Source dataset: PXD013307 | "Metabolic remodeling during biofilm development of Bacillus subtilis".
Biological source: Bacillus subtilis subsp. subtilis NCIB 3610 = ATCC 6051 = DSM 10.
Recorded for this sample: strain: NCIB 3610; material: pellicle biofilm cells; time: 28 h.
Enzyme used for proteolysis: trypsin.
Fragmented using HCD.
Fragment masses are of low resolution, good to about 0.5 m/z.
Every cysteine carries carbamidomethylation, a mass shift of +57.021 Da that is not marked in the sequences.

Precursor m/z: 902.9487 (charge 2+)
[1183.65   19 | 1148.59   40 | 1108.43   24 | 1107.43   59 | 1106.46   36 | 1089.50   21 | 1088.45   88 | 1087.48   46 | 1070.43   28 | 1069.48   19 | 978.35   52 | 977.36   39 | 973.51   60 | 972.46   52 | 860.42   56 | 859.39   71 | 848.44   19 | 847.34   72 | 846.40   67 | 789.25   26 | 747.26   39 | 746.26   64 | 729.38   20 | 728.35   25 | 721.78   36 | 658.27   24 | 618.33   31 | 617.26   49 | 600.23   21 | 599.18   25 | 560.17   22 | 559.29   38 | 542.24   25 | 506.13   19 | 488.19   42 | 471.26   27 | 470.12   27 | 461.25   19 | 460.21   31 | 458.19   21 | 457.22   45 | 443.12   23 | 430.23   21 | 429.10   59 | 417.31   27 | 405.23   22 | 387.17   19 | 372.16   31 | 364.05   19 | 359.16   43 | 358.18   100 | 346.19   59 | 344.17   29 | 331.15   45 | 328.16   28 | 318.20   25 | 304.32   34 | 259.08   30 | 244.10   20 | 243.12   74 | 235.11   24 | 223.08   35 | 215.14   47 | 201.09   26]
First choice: LEDVLEEMGMVVEGVR (prob. 0.99)
Molecular formula: C76H129N19O27S2; Theoretical neutral mass: 1803.8747 Da; Intensity explained: 26%; Source protein: Glycerol-3-phosphate dehydrogenase [NAD(P)+] (gpsA, P46919); Position in protein: 270-285; Observed mass: 1803.883 Da
Interpreted peaks: {"y3": 331.15, "y4": 460.21, "y5": 559.29, "y6": 658.27, "y7": 789.25, "y8": 846.40, "y9": 977.36, "y10": 1106.46, "b2": 243.12, "b3": 358.18, "b4": 457.22, "y4-NH3": 443.12, "a2": 215.14, "a5 or y5-NH3": 542.24}